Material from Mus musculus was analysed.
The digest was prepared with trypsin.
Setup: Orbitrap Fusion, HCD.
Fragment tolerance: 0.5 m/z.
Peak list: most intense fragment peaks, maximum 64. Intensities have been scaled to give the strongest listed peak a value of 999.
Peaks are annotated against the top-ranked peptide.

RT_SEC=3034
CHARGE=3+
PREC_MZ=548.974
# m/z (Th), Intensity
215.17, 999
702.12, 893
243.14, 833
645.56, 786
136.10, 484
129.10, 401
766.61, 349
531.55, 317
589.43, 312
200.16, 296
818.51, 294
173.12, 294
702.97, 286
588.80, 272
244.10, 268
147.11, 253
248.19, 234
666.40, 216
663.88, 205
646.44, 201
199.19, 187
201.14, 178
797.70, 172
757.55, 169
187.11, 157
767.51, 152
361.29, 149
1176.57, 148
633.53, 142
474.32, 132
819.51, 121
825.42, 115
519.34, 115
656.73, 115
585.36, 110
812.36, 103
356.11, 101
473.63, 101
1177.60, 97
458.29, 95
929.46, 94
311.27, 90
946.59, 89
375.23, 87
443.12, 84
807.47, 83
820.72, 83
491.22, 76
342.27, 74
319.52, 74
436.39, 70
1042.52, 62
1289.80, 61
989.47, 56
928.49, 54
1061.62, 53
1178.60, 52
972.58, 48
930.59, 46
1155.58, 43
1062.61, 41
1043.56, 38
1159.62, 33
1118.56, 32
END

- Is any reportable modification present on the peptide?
  No.

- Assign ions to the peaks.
  215.17 a2 | 702.12 y12^2 | 243.14 b2 | 645.56 y11^2 | 129.10 y1-H2O | 766.61 y13^2 | 531.55 y9^2 | 818.51 y7 | 588.80 y10^2 | 147.11 y1 | 248.19 y2 | 757.55 y13-H2O^2 | 361.29 y3 | 1176.57 y10 | 474.32 y4 | 819.51 y7 13C | 585.36 y5-H2O | 356.11 b3 | 473.63 y8^2 | 1177.60 y10 13C | 946.59 y8 | 1042.52 b9 | 1289.80 y11 | 928.49 y8-H2O | 1061.62 y9 | 1062.61 y9 13C | 1159.62 y10-NH3

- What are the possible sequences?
  LEILDDKSQELLTK (99%)

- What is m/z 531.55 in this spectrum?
  Peak at m/z 531.55, assigned y9^2: the last 9 residues (DKSQELLTK), charge 2+.

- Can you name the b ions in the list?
  b2, b3 and b9.

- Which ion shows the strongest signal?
  Peak at m/z 215.17, assigned a2: the first 2 residues (LE), charge 1+, minus CO.

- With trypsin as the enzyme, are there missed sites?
  The chain stayed uncut after K7, which makes 1.